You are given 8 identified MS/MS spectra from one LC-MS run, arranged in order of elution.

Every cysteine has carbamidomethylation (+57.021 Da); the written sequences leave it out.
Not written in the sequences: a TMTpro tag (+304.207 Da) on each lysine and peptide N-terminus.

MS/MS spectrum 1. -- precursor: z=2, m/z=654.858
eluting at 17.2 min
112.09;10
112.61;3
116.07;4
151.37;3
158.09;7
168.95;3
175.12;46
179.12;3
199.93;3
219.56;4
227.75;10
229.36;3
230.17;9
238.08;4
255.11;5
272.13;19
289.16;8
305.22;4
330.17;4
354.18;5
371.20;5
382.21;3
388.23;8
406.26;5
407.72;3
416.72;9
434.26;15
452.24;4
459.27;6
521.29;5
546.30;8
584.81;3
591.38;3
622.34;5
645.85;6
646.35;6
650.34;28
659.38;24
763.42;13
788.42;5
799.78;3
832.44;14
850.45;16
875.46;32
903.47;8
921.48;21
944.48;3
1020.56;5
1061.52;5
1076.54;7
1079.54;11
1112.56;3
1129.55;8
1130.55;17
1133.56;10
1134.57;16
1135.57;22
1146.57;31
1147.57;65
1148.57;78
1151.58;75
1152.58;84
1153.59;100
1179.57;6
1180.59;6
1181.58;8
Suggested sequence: ESELSAVNR - almost certain
Bond coverage: 8 of 8
Labelled peaks:
* 112.09 = Imm-R-NH3
* 158.09 = y1-NH3
* 175.12 = y1
* 272.13 = y2-NH3
* 289.16 = y2
* 305.22 = cleaved tag
* 330.17 = int(SEL)
* 371.20 = y3-NH3
* 388.23 = y3
* 406.26 = a1
* 434.26 = b1
* 459.27 = y4
* 521.29 = b2
* 546.30 = y5
* 622.34 = a3
* 645.85 = precursor-H2O++
* 646.35 = precursor-NH3++
* 650.34 = b3
* 659.38 = y6
* 763.42 = b4
* 788.42 = y7
* 832.44 = b5-H2O
* 850.45 = b5
* 875.46 = y8
* 903.47 = b6-H2O
* 921.48 = b6
* 1020.56 = b7

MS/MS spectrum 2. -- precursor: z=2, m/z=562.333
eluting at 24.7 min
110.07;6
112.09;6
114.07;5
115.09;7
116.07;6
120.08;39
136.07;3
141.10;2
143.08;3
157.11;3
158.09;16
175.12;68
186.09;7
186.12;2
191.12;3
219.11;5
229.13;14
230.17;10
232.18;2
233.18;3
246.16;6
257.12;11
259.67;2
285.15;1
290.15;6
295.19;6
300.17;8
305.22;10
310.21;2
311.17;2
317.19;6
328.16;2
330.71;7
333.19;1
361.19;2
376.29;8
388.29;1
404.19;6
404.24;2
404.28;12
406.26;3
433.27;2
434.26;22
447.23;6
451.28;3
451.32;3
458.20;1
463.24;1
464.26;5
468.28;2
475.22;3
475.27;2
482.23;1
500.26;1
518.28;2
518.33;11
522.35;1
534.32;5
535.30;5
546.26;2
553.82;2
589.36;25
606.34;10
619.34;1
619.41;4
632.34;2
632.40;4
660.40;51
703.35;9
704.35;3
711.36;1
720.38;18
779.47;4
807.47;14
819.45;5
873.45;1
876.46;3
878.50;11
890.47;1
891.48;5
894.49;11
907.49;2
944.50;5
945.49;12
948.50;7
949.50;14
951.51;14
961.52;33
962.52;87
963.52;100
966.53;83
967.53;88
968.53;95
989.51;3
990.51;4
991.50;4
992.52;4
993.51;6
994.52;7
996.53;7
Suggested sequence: VNAAFAAR - almost certain
Bond coverage: 7 of 7
Labelled peaks:
* 112.09 = Imm-R-NH3
* 120.08 = Imm-F
* 157.11 = y1-H2O
* 158.09 = y1-NH3
* 175.12 = y1
* 229.13 = y2-NH3
* 246.16 = y2
* 257.12 = int(NAA)
* 290.15 = int(AAF)
* 300.17 = y3-NH3
* 305.22 = cleaved tag
* 317.19 = y3
* 361.19 = int(AAFA)
* 376.29 = a1
* 404.19 = int(NAAF)
* 404.28 = b1
* 447.23 = y4-NH3
* 464.26 = y4
* 518.28 = y5-NH3
* 518.33 = b2
* 535.30 = y5
* 553.82 = precursor-NH3++
* 589.36 = b3
* 606.34 = y6
* 632.40 = a4
* 660.40 = b4
* 703.35 = y7-NH3
* 720.38 = y7
* 779.47 = a5
* 807.47 = b5
* 878.50 = b6

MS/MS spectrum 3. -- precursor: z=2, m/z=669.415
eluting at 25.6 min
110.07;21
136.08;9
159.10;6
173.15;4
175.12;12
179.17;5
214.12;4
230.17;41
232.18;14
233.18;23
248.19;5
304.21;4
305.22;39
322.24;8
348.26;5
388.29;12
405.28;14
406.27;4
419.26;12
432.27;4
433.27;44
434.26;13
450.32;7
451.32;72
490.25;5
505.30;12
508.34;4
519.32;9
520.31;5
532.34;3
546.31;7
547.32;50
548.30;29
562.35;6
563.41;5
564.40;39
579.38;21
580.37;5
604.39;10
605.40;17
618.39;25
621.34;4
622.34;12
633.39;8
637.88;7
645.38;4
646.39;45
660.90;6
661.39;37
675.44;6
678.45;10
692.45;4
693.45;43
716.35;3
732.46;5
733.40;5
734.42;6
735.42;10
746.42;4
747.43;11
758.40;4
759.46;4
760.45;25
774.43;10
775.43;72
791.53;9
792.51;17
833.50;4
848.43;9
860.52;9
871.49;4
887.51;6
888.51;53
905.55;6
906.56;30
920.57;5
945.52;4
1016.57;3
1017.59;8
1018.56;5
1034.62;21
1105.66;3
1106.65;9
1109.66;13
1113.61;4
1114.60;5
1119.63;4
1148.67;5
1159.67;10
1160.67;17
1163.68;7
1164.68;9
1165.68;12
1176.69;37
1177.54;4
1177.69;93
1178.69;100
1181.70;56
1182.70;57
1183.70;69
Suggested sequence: SPGVEIK - highly likely
Bond coverage: 4 of 6
Labelled peaks:
* 305.22 = cleaved tag
* 451.32 = y1
* 546.31 = b3
* 564.40 = y2
* 645.38 = b4
* 660.90 = precursor-NH3++
* 675.44 = y3-H2O
* 693.45 = y3
* 774.43 = b5
* 792.51 = y4
* 887.51 = b6

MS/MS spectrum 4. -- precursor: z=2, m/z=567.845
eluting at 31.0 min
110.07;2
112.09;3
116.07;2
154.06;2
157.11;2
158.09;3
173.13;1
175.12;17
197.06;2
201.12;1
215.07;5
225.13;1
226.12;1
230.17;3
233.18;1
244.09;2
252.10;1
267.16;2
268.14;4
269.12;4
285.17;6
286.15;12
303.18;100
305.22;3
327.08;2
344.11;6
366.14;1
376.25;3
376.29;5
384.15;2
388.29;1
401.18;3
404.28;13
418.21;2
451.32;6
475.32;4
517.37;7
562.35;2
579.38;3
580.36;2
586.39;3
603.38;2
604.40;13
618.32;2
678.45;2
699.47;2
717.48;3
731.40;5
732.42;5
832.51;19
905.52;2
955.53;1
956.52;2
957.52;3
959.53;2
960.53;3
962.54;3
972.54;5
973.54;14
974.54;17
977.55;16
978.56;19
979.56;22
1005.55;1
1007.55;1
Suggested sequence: VLSIDQR - almost certain
Bond coverage: 6 of 6
Labelled peaks:
* 112.09 = Imm-R-NH3
* 157.11 = y1-H2O
* 158.09 = y1-NH3
* 173.13 = int(LS-CO)
* 175.12 = y1
* 201.12 = int(LS)
* 244.09 = int(DQ)
* 285.17 = y2-H2O
* 286.15 = y2-NH3
* 303.18 = y2
* 305.22 = cleaved tag
* 376.29 = a1
* 401.18 = y3-NH3
* 404.28 = b1
* 418.21 = y3
* 517.37 = b2
* 586.39 = b3-H2O
* 604.40 = b3
* 618.32 = y5
* 699.47 = b4-H2O
* 717.48 = b4
* 731.40 = y6
* 832.51 = b5

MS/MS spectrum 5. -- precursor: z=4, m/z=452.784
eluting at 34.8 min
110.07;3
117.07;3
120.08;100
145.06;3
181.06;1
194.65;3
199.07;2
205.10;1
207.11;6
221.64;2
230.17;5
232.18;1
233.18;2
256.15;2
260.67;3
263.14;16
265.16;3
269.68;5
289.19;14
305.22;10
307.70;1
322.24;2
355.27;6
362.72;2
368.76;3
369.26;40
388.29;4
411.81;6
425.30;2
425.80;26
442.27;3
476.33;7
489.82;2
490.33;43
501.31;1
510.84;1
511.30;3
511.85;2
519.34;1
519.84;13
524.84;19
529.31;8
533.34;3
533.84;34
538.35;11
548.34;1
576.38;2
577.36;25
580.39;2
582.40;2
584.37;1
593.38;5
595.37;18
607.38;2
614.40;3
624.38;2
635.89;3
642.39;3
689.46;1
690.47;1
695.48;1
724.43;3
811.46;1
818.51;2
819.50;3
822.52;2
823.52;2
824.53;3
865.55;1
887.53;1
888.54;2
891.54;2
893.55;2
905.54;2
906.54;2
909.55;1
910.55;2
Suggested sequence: KIESFGSK - almost certain
Bond coverage: 6 of 7
Labelled peaks:
* 117.07 = int(GS-CO)
* 120.08 = Imm-F
* 145.06 = int(GS)
* 205.10 = int(FG)
* 260.67 = y2-H2O++
* 269.68 = y2++
* 289.19 = y3-H2O++
* 305.22 = cleaved tag
* 362.72 = y4-H2O++
* 369.26 = b1++
* 425.80 = b2++
* 490.33 = b3++
* 524.84 = b4-H2O++
* 533.84 = b4++
* 538.35 = y2
* 577.36 = y3-H2O
* 595.37 = y3
* 607.38 = b5++
* 635.89 = b6++
* 724.43 = y4-H2O
* 811.46 = y5-H2O

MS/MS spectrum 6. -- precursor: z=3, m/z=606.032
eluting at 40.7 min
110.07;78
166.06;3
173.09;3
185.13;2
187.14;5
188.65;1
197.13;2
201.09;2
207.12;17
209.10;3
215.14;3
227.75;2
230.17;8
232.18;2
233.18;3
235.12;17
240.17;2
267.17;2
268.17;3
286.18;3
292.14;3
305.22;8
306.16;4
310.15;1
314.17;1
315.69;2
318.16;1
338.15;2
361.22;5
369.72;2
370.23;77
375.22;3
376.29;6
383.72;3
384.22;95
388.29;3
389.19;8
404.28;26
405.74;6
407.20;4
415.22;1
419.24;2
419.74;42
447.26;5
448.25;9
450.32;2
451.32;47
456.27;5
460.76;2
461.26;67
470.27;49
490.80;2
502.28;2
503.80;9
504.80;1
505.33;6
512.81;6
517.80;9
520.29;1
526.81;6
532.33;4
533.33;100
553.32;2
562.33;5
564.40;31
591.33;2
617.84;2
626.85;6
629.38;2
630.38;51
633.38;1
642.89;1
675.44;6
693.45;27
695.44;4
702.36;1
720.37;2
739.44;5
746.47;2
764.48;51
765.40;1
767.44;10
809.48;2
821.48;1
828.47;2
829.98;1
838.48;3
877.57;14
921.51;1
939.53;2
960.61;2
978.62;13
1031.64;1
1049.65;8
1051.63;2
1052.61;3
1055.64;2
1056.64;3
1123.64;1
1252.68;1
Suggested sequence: VEPHATIAEIK - almost certain
Bond coverage: 10 of 10
Labelled peaks:
* 110.07 = Imm-H
* 173.09 = int(AT)
* 185.13 = int(IA)
* 187.14 = int(TI-CO)
* 197.13 = int(TI-H2O)
* 201.09 = int(AE)
* 207.12 = int(PH-CO)
* 209.10 = int(HA)
* 215.14 = int(TI)
* 235.12 = int(PH)
* 268.17 = int(ATI-H2O)
* 286.18 = int(ATI)
* 292.14 = int(HAT-H2O)
* 305.22 = cleaved tag
* 306.16 = int(PHA)
* 310.15 = int(HAT)
* 314.17 = int(IAE)
* 375.22 = b4-H2O++
* 376.29 = a1
* 384.22 = b4++
* 404.28 = b1
* 407.20 = int(PHAT)
* 415.22 = int(TIAE)
* 419.74 = b5++
* 451.32 = y1
* 461.26 = b6-H2O++
* 470.27 = b6++
* 505.33 = a2
* 517.80 = b7-H2O++
* 520.29 = int(PHATI)
* 526.81 = b7++
* 533.33 = b2
* 553.32 = b8-H2O++
* 562.33 = b8++
* 564.40 = y2
* 591.33 = int(PHATIA)
* 617.84 = b9-H2O++
* 626.85 = b9++
* 630.38 = b3
* 633.38 = y9-H2O++
* 675.44 = y3-H2O
* 693.45 = y3
* 739.44 = a4
* 746.47 = y4-H2O
* 764.48 = y4
* 767.44 = b4
* 838.48 = b5
* 877.57 = y5
* 921.51 = b6-H2O
* 939.53 = b6
* 960.61 = y6-H2O
* 978.62 = y6
* 1031.64 = y7-H2O
* 1049.65 = y7
* 1052.61 = b7
* 1123.64 = b8
* 1252.68 = b9

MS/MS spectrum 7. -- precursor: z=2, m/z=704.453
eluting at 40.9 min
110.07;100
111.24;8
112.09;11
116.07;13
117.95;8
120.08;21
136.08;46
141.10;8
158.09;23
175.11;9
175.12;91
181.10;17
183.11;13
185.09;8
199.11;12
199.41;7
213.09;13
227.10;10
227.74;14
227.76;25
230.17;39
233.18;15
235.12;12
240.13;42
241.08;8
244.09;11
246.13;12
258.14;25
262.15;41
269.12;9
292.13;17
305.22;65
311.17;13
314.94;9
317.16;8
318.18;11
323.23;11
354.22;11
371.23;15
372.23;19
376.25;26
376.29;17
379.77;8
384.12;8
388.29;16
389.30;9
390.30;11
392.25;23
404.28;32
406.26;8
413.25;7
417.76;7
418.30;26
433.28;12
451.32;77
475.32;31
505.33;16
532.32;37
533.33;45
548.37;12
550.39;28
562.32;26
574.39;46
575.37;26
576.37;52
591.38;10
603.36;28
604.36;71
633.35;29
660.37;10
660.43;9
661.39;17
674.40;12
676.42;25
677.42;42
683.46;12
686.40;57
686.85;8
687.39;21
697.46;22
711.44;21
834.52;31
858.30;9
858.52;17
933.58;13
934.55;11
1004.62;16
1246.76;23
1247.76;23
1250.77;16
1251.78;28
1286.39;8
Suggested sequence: VAVHFVK - almost certain
Bond coverage: 6 of 6
Labelled peaks:
* 110.07 = Imm-H
* 120.08 = Imm-F
* 305.22 = cleaved tag
* 376.29 = a1
* 404.28 = b1
* 417.76 = y4++
* 451.32 = y1
* 475.32 = b2
* 550.39 = y2
* 574.39 = b3
* 697.46 = y3
* 711.44 = b4
* 834.52 = y4
* 858.52 = b5
* 1004.62 = y6

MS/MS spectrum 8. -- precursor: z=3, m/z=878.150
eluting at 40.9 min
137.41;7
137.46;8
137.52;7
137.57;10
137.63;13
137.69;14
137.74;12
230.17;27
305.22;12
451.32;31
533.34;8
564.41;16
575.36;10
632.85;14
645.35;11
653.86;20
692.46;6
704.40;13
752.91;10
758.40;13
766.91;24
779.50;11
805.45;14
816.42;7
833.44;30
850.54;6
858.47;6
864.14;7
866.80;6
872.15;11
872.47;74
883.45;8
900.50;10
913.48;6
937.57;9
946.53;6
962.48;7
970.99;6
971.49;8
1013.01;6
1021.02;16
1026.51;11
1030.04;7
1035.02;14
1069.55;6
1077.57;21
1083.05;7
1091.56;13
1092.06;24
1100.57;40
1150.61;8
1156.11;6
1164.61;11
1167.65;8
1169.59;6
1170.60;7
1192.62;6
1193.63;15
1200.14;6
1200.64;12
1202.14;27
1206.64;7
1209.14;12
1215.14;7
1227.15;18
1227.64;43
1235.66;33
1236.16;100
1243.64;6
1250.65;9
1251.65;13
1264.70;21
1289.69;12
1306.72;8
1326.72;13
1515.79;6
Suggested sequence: NREELGFRPEYSASQLK - almost certain
Bond coverage: 13 of 16
Labelled peaks:
* 305.22 = cleaved tag
* 451.32 = y1
* 564.41 = y2
* 575.36 = b2
* 645.35 = b8-NH3++
* 653.86 = b8++
* 692.46 = y3
* 704.40 = b3
* 758.40 = b10-NH3++
* 766.91 = b10++
* 779.50 = y4
* 805.45 = a4
* 816.42 = b4-NH3
* 833.44 = b4
* 850.54 = y5
* 872.15 = precursor-H2O+++
* 872.47 = precursor-NH3+++
* 883.45 = b12-NH3++
* 900.50 = y13++
* 937.57 = y6
* 946.53 = b5
* 962.48 = b14-NH3++
* 970.99 = b14++
* 971.49 = b14++ 13C
* 1021.02 = y15-NH3++
* 1026.51 = b15-NH3++
* 1035.02 = b15++
* 1083.05 = b16-NH3++
* 1091.56 = b16++
* 1092.06 = b16++ 13C
* 1150.61 = b7
* 1289.69 = b8-NH3
* 1306.72 = b8
* 1326.72 = y9
* 1515.79 = b10-NH3

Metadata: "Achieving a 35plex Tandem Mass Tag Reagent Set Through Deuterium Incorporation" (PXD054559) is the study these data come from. Source organism: Homo sapiens. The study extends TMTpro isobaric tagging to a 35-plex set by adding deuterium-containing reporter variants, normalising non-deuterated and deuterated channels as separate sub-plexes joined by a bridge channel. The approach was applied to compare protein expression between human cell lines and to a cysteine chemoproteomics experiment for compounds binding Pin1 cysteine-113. Conditions of this sample: material: cells. The protease used was trypsin. Precursors were fragmented using HCD.